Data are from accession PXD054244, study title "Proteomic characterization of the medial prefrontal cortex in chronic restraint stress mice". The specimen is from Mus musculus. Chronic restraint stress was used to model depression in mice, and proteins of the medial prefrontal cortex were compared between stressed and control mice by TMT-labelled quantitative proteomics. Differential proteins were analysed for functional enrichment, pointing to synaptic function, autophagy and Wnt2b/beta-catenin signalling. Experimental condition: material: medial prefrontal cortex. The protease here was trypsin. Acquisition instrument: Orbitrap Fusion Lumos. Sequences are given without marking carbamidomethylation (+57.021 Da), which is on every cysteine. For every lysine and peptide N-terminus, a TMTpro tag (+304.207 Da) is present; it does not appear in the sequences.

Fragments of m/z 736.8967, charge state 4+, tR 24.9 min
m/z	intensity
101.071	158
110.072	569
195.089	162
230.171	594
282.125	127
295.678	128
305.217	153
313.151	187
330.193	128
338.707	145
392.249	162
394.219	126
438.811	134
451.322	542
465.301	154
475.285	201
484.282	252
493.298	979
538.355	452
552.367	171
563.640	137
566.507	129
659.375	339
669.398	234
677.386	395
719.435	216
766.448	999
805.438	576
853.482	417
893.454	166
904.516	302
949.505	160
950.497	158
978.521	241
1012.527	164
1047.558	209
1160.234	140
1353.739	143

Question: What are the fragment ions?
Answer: 451.322 y1, 538.355 y2, 669.398 y3, 766.448 y4, 853.482 y5, 1047.558 y7, 392.249 b1, 493.298 b2, 677.386 b4, 805.438 b5, 904.516 b6, 949.505 b12++, 1012.527 y13-NH3++, 475.285 b2-H2O, 659.375 b4-H2O, 465.301 a2, 195.089 internal GH, 313.151 internal PSQ, 101.071 imm. Q, 110.072 imm. H, 305.217 whole tag

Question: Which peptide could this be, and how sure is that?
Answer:
1. STPSQVTSEEKDGHSPMSK, confident, 99%

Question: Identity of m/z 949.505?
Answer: The signal at m/z 949.505 corresponds to b12++, namely the first 12 residues (STPSQVTSEEKD), charge 2+.

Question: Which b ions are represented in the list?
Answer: b1, b2, b4, b5, b6 and b12.

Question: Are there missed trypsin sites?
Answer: 1, after K11.

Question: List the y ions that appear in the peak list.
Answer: y1, y2, y3, y4, y5 and y7.